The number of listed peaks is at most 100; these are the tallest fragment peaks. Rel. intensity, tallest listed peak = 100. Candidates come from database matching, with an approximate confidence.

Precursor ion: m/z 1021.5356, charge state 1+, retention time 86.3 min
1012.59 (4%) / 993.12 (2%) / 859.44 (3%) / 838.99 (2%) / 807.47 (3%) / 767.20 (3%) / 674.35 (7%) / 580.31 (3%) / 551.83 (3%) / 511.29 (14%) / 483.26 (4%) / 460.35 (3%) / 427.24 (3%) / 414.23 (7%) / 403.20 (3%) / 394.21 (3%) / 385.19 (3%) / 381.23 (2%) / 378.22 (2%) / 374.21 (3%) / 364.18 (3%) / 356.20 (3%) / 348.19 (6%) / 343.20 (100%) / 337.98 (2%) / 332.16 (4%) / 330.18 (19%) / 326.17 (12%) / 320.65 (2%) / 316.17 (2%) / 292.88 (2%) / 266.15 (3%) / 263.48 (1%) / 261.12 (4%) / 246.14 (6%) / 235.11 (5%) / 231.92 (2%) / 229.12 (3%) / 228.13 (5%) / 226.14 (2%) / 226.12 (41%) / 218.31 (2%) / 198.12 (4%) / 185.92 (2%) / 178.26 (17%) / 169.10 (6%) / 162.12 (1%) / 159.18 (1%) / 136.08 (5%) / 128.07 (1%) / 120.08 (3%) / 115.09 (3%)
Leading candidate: FSIYPAPQV (99%)
Modified residues: none
Monoisotopic mass: 1020.5280 Da
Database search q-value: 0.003
Precursor neutral mass: 1020.528 Da
Residues whose order the peaks leave open: F1-S2, Q8-V9
Explained peaks:
120.08 → immonium F
136.08 → immonium Y
169.10 → int PA
198.12 → int PQ-CO
226.12 → int PQ
228.13 → y2-H2O
235.11 → b2
246.14 → y2
261.12 → int YP
332.16 → int YPA
343.20 → y3
348.19 → b3
364.18 → int SIY
374.21 → int IYP
394.21 → int PAPQ
414.23 → y4
511.29 → y5
674.35 → y6

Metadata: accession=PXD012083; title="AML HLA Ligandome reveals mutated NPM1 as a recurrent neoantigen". In terms of species, the sample is from Homo sapiens. Experimental condition: clinical group: acute myeloid leukemia; extract: HLA-bound peptides (immunoprecipitation). The peptides went into the measurement without being digested by a protease. The data were collected using HCD fragmentation.